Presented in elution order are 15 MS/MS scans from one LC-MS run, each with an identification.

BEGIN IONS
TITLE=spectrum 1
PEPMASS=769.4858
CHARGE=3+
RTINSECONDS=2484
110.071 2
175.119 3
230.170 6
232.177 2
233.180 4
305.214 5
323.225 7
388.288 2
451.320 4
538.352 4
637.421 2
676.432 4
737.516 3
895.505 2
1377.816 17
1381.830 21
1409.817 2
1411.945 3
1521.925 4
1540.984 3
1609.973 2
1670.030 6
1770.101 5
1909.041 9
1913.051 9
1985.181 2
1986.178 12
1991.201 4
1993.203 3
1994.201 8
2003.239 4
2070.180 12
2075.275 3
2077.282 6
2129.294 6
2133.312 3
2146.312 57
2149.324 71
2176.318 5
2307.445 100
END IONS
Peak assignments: y1 +K(+304.21) (451.320), y2 +S (538.352), y3 +V (637.421), y5 +EE (895.505), b1 +(+304.21)-K(+304.21) (737.516), b4 +K(+304.21)LE (1411.945), b5 +E (1540.984), b6 +E (1670.030), intact tag (305.214)
Sequence: (+304.21)-K(+304.21)K(+304.21)LEEEVSK(+304.21), 0.90
Backbone bonds with an ion: 6 of 8

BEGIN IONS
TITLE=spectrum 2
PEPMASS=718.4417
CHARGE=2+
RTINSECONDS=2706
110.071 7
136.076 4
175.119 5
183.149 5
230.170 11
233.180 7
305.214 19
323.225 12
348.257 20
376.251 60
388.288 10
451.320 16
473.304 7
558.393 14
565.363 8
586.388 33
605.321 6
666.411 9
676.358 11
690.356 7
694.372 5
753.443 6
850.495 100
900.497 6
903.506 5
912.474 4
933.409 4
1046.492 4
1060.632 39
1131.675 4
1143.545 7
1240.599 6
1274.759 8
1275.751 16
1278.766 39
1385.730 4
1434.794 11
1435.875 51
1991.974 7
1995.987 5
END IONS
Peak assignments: y1 +K(+304.21) (451.320), y2 +N (565.363), y3 +T (666.411), y4 +S (753.443), y5 +P (850.495), y7 +PI (1060.632), b1 +(+304.21)-A (376.251), b2 +P (473.304), b3 +I (586.388), a1 (348.257), a3 (558.393), prec (1435.875), intact tag (305.214)
Sequence: (+304.21)-APIPSTNK(+304.21), 0.99
Backbone bonds with an ion: 7 of 7

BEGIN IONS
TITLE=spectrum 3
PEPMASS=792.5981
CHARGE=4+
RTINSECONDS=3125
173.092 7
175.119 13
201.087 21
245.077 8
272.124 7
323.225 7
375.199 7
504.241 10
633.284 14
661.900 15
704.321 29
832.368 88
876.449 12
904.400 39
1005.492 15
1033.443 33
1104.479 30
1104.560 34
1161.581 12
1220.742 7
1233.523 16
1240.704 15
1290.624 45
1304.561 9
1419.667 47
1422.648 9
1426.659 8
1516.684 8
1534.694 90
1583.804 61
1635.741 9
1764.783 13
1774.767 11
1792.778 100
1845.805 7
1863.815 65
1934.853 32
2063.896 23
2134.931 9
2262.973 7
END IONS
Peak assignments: y1 +R (175.119), y3 +AE (375.199), y4 +E (504.241), y5 +E (633.284), y6 +A (704.321), y8 +AE (904.400), y9 +E (1033.443), y10 +A (1104.479), y11 +E (1233.523), y12 +A (1304.561), b6 (876.449), b7 +E (1005.492), b8 +V (1104.560), b9 +G (1161.581), b10 +E (1290.624), b11 +E (1419.667), b12 +D (1534.694), b13++ +E (832.368), b14 +E (1792.778), b15 +A (1863.815), b16 +A (1934.853), b17 +E (2063.896), b18 +A (2134.931), b12-H2O (1516.684), b14-H2O (1774.767), b15-H2O (1845.805), a14 (1764.783), internal-EA-CO (173.092), internal-EA (201.087), internal-ED (245.077), internal-EAA (272.124)
Sequence: (+304.21)-RGGGEDEVGEEDEEAAEAEAEAEEAER, 0.99
Backbone bonds with an ion: 19 of 26

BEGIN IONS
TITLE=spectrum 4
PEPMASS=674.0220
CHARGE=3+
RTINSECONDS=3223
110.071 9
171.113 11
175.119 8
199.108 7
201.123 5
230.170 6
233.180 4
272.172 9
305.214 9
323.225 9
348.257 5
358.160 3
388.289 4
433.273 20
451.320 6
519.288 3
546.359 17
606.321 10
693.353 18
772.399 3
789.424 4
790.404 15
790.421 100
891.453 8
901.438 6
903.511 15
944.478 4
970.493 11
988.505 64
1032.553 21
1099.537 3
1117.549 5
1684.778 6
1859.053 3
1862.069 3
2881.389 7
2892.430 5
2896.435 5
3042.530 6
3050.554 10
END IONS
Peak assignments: y1 +R (175.119), y5 (519.288), y6 +S (606.321), y7 +S (693.353), y8 +P (790.404), y9 +T (891.453), y10 +P (988.505), y11 +E (1117.549), b1 +(+304.21)-Q (433.273), b2 +L (546.359), b4 +ED (790.421), b5 +I (903.511), b6 +E (1032.553), y8-H2O (772.399), y10-H2O (970.493), y11-H2O (1099.537), internal-AV (171.113), internal-PT (199.108), internal-LED (358.160), intact tag (305.214)
Sequence: (+304.21)-QLEDIEPTPSSSSAVR, 0.99
Backbone bonds with an ion: 11 of 15

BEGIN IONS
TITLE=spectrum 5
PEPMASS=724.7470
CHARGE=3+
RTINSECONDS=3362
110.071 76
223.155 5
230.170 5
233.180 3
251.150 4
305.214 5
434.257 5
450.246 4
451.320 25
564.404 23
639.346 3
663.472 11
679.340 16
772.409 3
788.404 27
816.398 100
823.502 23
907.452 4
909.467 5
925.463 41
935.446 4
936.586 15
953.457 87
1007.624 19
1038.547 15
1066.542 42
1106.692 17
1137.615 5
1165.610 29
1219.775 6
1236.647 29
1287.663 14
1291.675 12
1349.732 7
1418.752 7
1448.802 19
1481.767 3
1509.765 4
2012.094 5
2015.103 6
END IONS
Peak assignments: y1 +K(+304.21) (451.320), y2 +L (564.404), y3 +V (663.472), y4 +C(+57.02) (823.502), y5 +L (936.586), y6 +A (1007.624), y7 +V (1106.692), y8 +I (1219.775), b1 +(+304.21)-E (434.257), b4 +MGG (679.340), b5 +H (816.398), b6 +H (953.457), b7 +I (1066.542), b8 +V (1165.610), b9 +A (1236.647), b10 +L (1349.732), b11 +C(+57.02) (1509.765), b6-H2O (935.446), a5 (788.404), a6 (925.463), a7 (1038.547), a8 (1137.615), a11 (1481.767), internal-HI-CO (223.155), internal-HI (251.150), Imm-H (110.071), intact tag (305.214)
Sequence: (+304.21)-EMGGHHIVALC(+57.02)VLK(+304.21), 0.99
Backbone bonds with an ion: 11 of 13

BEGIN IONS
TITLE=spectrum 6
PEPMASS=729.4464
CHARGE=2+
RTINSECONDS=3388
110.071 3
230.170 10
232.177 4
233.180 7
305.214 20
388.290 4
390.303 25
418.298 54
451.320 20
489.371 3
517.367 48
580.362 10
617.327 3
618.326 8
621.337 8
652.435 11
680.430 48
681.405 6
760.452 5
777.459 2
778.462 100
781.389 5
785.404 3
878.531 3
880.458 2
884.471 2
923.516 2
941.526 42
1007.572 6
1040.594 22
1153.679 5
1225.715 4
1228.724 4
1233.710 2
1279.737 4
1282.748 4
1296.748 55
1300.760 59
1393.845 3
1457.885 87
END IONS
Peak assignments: y1 +K(+304.21) (451.320), y2 +E (580.362), y3 +T (681.405), y4 +P (778.462), y5 +Y (941.526), y6 +V (1040.594), b1 +(+304.21)-I (418.298), b2 +V (517.367), b3 +Y (680.430), b5 +PT (878.531), b6 +E (1007.572), y4-H2O (760.452), y5-H2O (923.516), a1 (390.303), a2 (489.371), a3 (652.435), prec (1457.885), intact tag (305.214)
Sequence: (+304.21)-IVYPTEK(+304.21), 0.99
Backbone bonds with an ion: 6 of 6

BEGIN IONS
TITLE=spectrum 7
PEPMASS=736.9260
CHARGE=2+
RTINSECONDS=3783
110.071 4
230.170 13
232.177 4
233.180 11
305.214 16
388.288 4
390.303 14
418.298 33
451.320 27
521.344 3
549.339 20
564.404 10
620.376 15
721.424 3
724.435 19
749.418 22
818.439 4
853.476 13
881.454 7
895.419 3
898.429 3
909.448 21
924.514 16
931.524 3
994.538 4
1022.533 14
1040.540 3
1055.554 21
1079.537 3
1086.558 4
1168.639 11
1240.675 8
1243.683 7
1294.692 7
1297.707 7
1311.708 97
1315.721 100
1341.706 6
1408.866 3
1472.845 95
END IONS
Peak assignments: y1 +K(+304.21) (451.320), y2 +L (564.404), y3 +C(+57.02) (724.435), y4 +E (853.476), y5 +A (924.514), y6 +M (1055.554), b1 +(+304.21)-L (418.298), b2 +M (549.339), b3 +A (620.376), b4 +E (749.418), b5 +C(+57.02) (909.448), b6 +L (1022.533), a1 (390.303), a2 (521.344), a4 (721.424), a5 (881.454), a6 (994.538), prec (1472.845), intact tag (305.214)
Sequence: (+304.21)-LMAEC(+57.02)LK(+304.21), 0.99
Backbone bonds with an ion: 6 of 6

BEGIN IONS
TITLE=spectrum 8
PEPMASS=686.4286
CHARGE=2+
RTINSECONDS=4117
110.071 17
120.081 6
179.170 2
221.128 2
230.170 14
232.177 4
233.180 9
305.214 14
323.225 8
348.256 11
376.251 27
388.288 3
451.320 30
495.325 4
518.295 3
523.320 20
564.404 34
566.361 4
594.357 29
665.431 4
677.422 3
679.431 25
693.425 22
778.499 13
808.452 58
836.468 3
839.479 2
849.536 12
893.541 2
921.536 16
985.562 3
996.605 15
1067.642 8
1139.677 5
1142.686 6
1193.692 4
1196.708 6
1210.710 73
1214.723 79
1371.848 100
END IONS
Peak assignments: y1 +K(+304.21) (451.320), y2 +I (564.404), y3 +D (679.431), y4 +V (778.499), y5 +A (849.536), y6 +F (996.605), b1 +(+304.21)-A (376.251), b2 +F (523.320), b3 +A (594.357), b4 +V (693.425), b5 +D (808.452), b6 +I (921.536), a1 (348.256), a2 (495.325), a3 (566.361), a4 (665.431), a6 (893.541), prec-H2O++ (677.422), prec (1371.848), Imm-F (120.081), intact tag (305.214)
Sequence: (+304.21)-AFAVDIK(+304.21), 0.99
Backbone bonds with an ion: 6 of 6

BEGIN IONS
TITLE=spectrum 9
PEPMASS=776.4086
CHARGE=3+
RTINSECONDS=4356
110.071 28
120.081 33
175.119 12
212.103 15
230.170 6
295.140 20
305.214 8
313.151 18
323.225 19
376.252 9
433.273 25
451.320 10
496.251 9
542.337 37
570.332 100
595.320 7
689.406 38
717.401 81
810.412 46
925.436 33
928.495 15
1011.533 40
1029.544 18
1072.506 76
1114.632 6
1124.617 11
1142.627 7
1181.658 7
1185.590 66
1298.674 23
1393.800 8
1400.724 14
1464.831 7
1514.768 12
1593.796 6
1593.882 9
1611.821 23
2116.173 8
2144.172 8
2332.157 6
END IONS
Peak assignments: y1 +R (175.119), y4 +GTY (496.251), y5 +V (595.320), y7 +NT (810.412), y8 +D (925.436), y9 +F (1072.506), y10 +L (1185.590), y11 +L (1298.674), b1 +(+304.21)-A (376.252), b2 +G (433.273), b3 +H (570.332), b4 +F (717.401), b6 +PN (928.495), b7 +T (1029.544), b8 +L (1142.627), y14-NH3 (1593.796), b7-H2O (1011.533), b8-H2O (1124.617), a3 (542.337), a4 (689.406), a8 (1114.632), internal-PN (212.103), internal-PNT-H2O (295.140), internal-PNT (313.151), Imm-H (110.071), Imm-F (120.081), intact tag (305.214)
Sequence: (+304.21)-AGHFPNTLLFDNTVGTYR, 0.99
Backbone bonds with an ion: 13 of 17

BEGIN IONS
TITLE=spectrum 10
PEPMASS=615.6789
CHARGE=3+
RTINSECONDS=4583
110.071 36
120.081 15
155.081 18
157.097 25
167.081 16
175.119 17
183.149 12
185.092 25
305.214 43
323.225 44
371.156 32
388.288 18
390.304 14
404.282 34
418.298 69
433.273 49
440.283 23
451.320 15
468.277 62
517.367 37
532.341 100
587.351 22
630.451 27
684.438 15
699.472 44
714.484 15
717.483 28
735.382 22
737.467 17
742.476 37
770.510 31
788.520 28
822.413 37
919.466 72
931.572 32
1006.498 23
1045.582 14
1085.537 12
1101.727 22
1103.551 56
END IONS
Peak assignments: y1 +R (175.119), y7 (735.382), y8 +S (822.413), y9 +P (919.466), y10 +S (1006.498), y11 +P (1103.551), b1 +(+304.21)-Q (433.273), b2 +V (532.341), b4 +PL (742.476), y11-H2O (1085.537), a4 (714.484), intact tag (305.214)
Sequence: (+304.21)-QVPLPSPSSMSAALR, 0.99
Backbone bonds with an ion: 8 of 14

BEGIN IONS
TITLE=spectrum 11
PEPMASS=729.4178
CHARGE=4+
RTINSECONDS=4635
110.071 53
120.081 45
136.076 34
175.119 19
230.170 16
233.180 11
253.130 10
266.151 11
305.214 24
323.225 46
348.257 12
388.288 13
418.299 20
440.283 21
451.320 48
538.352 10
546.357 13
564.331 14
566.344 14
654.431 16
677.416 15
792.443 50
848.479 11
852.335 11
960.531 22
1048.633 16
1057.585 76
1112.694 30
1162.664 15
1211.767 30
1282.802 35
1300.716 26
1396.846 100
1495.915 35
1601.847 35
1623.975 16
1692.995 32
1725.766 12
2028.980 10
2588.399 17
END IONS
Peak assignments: y1 +K(+304.21) (451.320), y2 +D (566.344), y4 +PE (792.443), y6 +PA (960.531), y7 +P (1057.585), b4 (1112.694), b5 +V (1211.767), b6 +A (1282.802), b7 +N (1396.846), b8 +V (1495.915), b9 +Q (1623.975), b10-H2O (1692.995), internal-PPA (266.151), Imm-F (120.081), intact tag (305.214)
Sequence: (+304.21)-K(+304.21)DLFVANVQSFPPAPEDK(+304.21), 0.99
Backbone bonds with an ion: 11 of 17

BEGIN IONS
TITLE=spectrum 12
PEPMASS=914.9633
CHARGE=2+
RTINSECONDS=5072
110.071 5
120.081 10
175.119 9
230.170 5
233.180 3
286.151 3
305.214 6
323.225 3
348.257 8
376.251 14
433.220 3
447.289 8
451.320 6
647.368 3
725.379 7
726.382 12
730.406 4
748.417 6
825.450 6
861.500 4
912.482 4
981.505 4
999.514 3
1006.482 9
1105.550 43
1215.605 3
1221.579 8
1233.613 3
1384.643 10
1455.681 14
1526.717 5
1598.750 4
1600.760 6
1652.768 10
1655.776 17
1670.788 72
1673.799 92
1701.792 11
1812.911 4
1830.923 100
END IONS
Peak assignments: y1 +R (175.119), b1 +(+304.21)-A (376.251), b2 +A (447.289), b4 +YD (725.379), y2-NH3 (286.151), y3-NH3 (433.220), a1 (348.257), Imm-F (120.081), intact tag (305.214)
Sequence: (+304.21)-AAYDVSSFSFFQR, 0.90
Backbone bonds with an ion: 4 of 12

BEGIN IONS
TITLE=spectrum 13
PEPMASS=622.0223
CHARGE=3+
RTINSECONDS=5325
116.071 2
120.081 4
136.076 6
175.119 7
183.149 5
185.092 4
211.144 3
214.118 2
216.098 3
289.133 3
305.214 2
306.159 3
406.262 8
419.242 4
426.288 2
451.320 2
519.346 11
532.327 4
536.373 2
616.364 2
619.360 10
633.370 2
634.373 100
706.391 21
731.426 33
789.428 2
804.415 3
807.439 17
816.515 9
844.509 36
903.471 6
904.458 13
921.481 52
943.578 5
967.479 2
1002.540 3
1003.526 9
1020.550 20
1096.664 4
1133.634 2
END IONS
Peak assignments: y1 +R (175.119), y2 +M (306.159), y3 +I (419.242), y4 +L (532.327), y5 +S (619.360), y6 +S (706.391), y7 +T (807.439), y8 +N (921.481), y9 +V (1020.550), y10 +L (1133.634), b1 +(+304.21)-T (406.262), b2 +L (519.346), b3 +D (634.373), b4 +P (731.426), b5 +L (844.509), b6 +V (943.578), y2-NH3 (289.133), y7-H2O (789.428), y8-H2O (903.471), y8-NH3 (904.458), y9-H2O (1002.540), y9-NH3 (1003.526), b3-H2O (616.364), a5 (816.515), internal-PL-CO (183.149), internal-PL (211.144), internal-VN (214.118), internal-NT (216.098), intact tag (305.214)
Sequence: (+304.21)-TLDPLVNTSSLIMR, 0.99
Backbone bonds with an ion: 13 of 13

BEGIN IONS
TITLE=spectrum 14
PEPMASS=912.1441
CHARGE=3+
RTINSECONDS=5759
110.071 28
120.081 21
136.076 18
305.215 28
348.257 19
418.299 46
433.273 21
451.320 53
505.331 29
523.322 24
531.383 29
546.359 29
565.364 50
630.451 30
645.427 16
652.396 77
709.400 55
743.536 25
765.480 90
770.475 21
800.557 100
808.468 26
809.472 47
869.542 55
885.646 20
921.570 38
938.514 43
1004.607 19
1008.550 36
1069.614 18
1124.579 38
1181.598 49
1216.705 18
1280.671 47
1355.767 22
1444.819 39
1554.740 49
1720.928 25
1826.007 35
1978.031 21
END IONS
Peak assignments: y1 +K(+304.21) (451.320), y2 +N (565.364), y3 +S (652.396), y4 +L (765.480), y6 +GV (921.570), b2 +(+304.21)-FA (523.322), b3 +W (709.400), b4 +V (808.468), b6 +EA (1008.550), y7-CH4SO (1004.607), Imm-F (120.081), intact tag (305.215)
Sequence: (+304.21)-FAWVEADGVNC(+57.02)IM(+15.99)GVLSNK(+304.21), 0.99
Backbone bonds with an ion: 9 of 18

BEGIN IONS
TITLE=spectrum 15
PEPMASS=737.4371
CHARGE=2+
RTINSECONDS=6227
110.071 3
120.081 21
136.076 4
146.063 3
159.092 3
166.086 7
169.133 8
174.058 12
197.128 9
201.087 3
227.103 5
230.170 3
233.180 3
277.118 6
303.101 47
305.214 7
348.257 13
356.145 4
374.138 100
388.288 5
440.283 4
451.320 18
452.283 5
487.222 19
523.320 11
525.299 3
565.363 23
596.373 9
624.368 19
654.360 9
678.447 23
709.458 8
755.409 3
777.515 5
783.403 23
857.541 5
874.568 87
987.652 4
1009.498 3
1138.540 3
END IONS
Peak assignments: y1 +K(+304.21) (451.320), y2 +N (565.363), y3 +I (678.447), y4 +V (777.515), y5 +P (874.568), y6 +I (987.652), b1 +(+42.01)-M (174.058), b2 +E (303.101), b3 +A (374.138), b4 +L (487.222), y5-NH3 (857.541), a1 (146.063), internal-PV-CO (169.133), internal-PV (197.128), internal-EA (201.087), intact tag (305.214)
Sequence: (+42.01)-MEALIPVINK(+304.21), 0.99
Backbone bonds with an ion: 9 of 9

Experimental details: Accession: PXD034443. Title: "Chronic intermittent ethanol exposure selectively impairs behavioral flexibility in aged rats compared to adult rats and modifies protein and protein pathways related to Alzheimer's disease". Species: Rattus norvegicus. Experimental condition: material: hippocampus; time: aged (70 weeks old at start); tmt mix: ethanol gavage and water gavage rats; fraction: 11. The protease here was trypsin. Mass spectrometer: Q Exactive HF.